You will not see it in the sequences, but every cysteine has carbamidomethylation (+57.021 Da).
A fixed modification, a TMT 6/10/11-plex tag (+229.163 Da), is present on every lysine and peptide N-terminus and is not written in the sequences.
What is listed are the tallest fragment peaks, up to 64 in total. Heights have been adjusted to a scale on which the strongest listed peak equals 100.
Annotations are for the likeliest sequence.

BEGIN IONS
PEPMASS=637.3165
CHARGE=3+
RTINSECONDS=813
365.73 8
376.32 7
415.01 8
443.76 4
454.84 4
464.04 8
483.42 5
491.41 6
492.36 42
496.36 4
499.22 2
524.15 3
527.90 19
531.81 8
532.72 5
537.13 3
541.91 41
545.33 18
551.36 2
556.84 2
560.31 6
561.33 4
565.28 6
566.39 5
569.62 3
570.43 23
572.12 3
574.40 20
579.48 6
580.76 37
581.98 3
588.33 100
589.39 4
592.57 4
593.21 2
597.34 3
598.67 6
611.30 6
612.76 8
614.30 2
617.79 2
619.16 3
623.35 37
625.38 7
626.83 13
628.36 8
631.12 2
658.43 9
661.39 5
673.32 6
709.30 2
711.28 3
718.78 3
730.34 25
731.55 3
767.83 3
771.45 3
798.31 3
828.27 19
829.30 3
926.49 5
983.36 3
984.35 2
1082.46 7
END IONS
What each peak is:
376.32	y(1)+ +K
491.41	y(2)+ +D
658.43	y(3)+ +S(+79.97)
771.45	y(4)+ +L
828.27	y(5)+ +G
556.84	y(8)++ +QGV
711.28	b(4)+
798.31	b(5)+ +S
926.49	b(6)+ +Q
983.36	b(7)+ +G
492.36	b(7)++
1082.46	b(8)+ +V
541.91	b(8)++
570.43	b(9)++ +G
626.83	b(10)++ +L
767.83	b(12)++ +S(+79.97)D
560.31	y(3)-H3PO4+
673.32	y(4)-H3PO4+
730.34	y(5)-H3PO4+
443.76	y(7)-H3PO4++
551.36	y(9)-H3PO4++
565.28	b(3)-NH3+
661.39	b(11)-H3PO4++
718.78	b(12)-H3PO4++
464.04	b(6)++ or y(6)++
829.30	y(5)+ isotope
Best match: HQSESQGVGLS(+79.97)DK
Confidence in the match: 99%
Theoretical neutral mass: 1908.9348 Da
Neutral mass: 1908.928 Da
Residues whose order the peaks leave open: H1-E4

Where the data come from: Taxon: Homo sapiens. The sample: strain: HEK293T; material: cells; extract: phosphopeptide enrichment (Fe-NTA); fraction: 6. Digest: trypsin. The peptide ions were fragmented by CID; the mass spectrometer was Orbitrap Fusion Lumos. Low-resolution MS/MS; allow 0.5 m/z on fragment masses.